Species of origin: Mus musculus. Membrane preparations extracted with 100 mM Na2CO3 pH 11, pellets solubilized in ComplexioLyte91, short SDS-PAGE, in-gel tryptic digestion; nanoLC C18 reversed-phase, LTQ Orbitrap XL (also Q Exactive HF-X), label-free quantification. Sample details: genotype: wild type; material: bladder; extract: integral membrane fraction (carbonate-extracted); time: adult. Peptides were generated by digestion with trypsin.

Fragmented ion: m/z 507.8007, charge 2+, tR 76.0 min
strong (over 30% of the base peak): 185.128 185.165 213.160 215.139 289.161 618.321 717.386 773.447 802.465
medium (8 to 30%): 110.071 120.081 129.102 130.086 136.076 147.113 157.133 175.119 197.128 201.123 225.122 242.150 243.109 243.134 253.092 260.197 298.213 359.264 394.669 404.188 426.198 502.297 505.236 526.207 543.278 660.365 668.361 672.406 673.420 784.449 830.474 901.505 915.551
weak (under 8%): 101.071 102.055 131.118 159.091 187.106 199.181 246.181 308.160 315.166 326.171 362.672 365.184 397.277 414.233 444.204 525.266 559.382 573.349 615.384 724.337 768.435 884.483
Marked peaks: {"y1 +R": 175.119, "y3 +D[Carbamidomethyl]G": 404.188, "y4 +T": 505.236, "y5 +I": 618.321, "y6 +V": 717.386, "y7 +L": 830.474, "y8 +A": 901.505, "b2 +IA": 185.128, "b3 +L": 298.213, "b4 +V": 397.277, "y8-17": 884.483, "a2": 157.133}
Possible sequences:
1. IALVITD[Carbamidomethyl]GR	0.30